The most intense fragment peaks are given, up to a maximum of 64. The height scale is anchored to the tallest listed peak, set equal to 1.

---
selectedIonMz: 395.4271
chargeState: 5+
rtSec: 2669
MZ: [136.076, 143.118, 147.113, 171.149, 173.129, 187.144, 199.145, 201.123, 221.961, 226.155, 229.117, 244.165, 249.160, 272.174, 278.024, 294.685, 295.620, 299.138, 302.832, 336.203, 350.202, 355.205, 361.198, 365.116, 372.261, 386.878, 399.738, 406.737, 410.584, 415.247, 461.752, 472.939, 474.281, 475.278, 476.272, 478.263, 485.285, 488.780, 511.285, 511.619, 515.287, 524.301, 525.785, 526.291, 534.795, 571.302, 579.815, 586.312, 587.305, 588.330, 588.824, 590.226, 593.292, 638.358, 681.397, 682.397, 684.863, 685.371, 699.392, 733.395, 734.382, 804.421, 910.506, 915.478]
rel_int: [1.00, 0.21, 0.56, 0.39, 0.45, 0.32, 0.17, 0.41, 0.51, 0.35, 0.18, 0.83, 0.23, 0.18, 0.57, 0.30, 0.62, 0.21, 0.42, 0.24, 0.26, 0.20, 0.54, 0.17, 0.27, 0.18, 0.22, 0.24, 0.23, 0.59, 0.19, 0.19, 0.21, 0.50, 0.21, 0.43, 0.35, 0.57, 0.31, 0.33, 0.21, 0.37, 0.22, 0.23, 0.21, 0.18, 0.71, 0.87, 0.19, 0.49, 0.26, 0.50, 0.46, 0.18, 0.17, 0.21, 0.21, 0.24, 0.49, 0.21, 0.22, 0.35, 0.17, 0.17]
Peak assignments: 244.17 y2, 579.82 y10-NH3 2+, 415.25 y7 2+, 488.78 y8 2+, 147.11 y1, 361.20 int. GRF, 588.33 y10 2+, 699.39 b6, 524.30 y9 2+, 226.16 y2-H2O, 372.26 y3, 350.20 b6 2+, 406.74 y7-NH3 2+, 399.74 b7 2+, 143.12 a2, 474.28 b4, 515.29 y9-H2O 2+
Possible identities:
  LGRFPQVQAFVRSDKPK, very high, 99%
Chemical formula: C90H145N27O23
Monoisotopic mass: 1972.1007 Da
Precursor error: -0.8 ppm
Matched intensity: 32%
Cleavages seen: 9 of 16
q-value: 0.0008
Residues whose order the peaks leave open: L1-F4, P5-Q6, V11-D14

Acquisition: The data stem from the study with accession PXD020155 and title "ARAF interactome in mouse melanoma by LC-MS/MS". Sample origin: Mus musculus. Conditions of this sample: strain: NRAS-mutated mouse melanoma cells; material: cultured melanoma cells; medium: HAM F-12 with 10% fetal bovine serum; extract: anti-ARAF immunoprecipitation, on-bead tryptic digest. Protease: trypsin. Fragmentation by HCD; spectra measured on Q Exactive HF-X.